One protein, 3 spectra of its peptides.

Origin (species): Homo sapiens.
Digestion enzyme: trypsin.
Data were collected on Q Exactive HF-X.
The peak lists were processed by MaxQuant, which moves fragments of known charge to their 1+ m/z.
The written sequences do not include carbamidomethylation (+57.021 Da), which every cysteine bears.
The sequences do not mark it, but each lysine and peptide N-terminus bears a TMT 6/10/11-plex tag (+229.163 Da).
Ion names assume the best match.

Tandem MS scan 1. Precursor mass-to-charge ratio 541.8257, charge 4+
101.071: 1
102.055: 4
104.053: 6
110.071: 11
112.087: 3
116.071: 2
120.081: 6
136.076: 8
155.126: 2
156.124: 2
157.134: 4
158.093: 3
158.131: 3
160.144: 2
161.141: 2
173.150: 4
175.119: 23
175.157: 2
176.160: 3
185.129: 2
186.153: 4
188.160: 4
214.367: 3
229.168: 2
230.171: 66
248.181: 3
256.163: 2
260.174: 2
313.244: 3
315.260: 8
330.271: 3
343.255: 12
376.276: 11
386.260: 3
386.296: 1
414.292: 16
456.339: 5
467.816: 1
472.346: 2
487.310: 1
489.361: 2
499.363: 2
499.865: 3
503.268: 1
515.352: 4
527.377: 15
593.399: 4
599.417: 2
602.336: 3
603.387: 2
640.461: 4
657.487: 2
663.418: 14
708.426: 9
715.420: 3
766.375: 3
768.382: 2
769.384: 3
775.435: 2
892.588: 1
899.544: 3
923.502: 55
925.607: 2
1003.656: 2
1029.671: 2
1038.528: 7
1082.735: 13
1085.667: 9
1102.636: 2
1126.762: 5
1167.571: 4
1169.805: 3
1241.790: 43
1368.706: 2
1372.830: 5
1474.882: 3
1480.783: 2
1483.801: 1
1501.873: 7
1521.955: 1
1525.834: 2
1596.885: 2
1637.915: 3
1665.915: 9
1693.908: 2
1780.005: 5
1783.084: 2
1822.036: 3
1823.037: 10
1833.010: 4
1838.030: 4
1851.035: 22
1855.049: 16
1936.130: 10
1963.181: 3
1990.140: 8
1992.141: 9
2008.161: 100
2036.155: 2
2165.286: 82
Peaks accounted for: {"immonium E": 102.055, "immonium M": 104.053, "immonium R-NH3": 112.087, "y1-NH3": 158.093, "y1": 175.119, "tag ion": 230.171, "a1": 315.260, "b1": 343.255, "a2": 386.296, "b2": 414.292, "b5++": 499.363, "y2-NH3": 515.352, "b3": 527.377, "int. KED": 602.336, "b4": 640.461, "y3": 663.418, "int. LKED": 715.420, "y4-NH3": 775.435, "y5": 923.502, "y6": 1038.528, "b6": 1126.762, "y7": 1167.571, "b7": 1241.790, "b8": 1372.830, "b9": 1501.873, "y9": 1637.915, "y11": 1822.036}
Suggested sequence: LAILKEDMEMKR (99%)

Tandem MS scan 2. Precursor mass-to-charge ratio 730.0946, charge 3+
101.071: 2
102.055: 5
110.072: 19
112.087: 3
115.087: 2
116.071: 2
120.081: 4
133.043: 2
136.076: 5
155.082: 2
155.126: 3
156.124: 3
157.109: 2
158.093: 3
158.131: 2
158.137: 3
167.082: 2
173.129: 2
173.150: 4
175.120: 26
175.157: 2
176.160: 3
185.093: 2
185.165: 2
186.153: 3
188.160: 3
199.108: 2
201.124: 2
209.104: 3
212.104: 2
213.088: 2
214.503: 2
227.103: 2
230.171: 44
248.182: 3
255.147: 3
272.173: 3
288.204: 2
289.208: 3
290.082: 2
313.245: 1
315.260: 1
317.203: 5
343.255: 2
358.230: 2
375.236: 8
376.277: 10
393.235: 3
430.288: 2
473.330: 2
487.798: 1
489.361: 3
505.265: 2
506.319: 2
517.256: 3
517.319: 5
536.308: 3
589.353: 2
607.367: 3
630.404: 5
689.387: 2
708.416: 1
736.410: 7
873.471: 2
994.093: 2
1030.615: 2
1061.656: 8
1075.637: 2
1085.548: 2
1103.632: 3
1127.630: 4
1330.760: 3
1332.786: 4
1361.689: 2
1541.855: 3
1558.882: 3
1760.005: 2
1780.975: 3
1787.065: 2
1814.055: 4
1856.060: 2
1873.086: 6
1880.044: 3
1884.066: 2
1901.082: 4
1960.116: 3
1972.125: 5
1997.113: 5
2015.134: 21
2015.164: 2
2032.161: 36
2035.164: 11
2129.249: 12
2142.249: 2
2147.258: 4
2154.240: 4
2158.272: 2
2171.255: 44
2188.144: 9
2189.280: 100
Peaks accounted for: {"immonium E": 102.055, "immonium R-NH3": 112.087, "y1-H2O": 157.109, "y1-NH3": 158.093, "y1": 175.120, "tag ion": 230.171, "y2": 288.204, "a1": 289.208, "b1": 317.203, "y3": 375.236, "b2": 430.288, "b3": 517.319, "b4": 630.404, "y7": 1061.656, "b8": 1127.630, "y9": 1332.786, "y11-NH3": 1541.855, "y11": 1558.882, "b12": 1814.055, "a13": 1873.086, "b13-NH3": 1884.066, "b13": 1901.082}
Suggested sequence: SLSLPERDKISESLR (99%)

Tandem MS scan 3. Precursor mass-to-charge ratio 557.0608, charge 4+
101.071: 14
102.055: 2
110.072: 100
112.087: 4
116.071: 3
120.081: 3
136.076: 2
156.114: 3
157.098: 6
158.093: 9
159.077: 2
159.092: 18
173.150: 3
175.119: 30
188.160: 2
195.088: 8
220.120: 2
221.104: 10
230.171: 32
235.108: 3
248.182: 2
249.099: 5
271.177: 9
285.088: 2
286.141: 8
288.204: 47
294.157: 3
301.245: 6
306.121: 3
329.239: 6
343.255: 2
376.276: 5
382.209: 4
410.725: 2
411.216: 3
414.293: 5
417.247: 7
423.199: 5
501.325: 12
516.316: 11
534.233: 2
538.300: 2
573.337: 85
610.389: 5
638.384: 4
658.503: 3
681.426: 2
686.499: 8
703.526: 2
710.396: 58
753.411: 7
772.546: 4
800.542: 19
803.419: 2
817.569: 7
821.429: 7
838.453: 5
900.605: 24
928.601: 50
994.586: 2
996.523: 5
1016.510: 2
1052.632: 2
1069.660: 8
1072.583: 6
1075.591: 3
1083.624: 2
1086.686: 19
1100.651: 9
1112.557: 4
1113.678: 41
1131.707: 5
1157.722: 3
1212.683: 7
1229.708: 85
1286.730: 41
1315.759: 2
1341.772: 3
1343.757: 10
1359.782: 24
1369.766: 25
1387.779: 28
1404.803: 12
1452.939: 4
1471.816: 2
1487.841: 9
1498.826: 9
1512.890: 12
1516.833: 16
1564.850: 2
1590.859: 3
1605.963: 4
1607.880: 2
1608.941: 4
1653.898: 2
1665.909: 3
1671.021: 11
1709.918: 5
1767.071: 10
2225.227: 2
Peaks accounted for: {"immonium Q": 101.071, "immonium E": 102.055, "immonium H": 110.072, "immonium R-NH3": 112.087, "int. GV": 157.098, "y1-NH3": 158.093, "int. GT": 159.077, "immonium W": 159.092, "y1": 175.119, "int. HG": 195.088, "tag ion": 230.171, "y2-NH3": 271.177, "int. GVE": 286.141, "y2": 288.204, "int. HGV": 294.157, "a1": 301.245, "b1": 329.239, "y7-H2O++": 410.725, "y7-NH3++": 411.216, "y3": 417.247, "int. HGVE": 423.199, "y4": 516.316, "y5": 573.337, "a2": 658.503, "b2": 686.499, "y6": 710.396, "a3": 772.546, "b3": 800.542, "y7-NH3": 821.429, "y7": 838.453, "a4": 900.605, "b4": 928.601, "y9": 996.523, "b6-NH3": 1212.683, "b6": 1229.708, "b7": 1286.730, "a8": 1359.782, "b8-H2O": 1369.766, "b8": 1387.779, "b11": 1709.918, "parent": 2225.227}
Suggested sequence: VKNQWDGTQHGVELR (99%)

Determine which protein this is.
Utrophin (UTRN, P46939).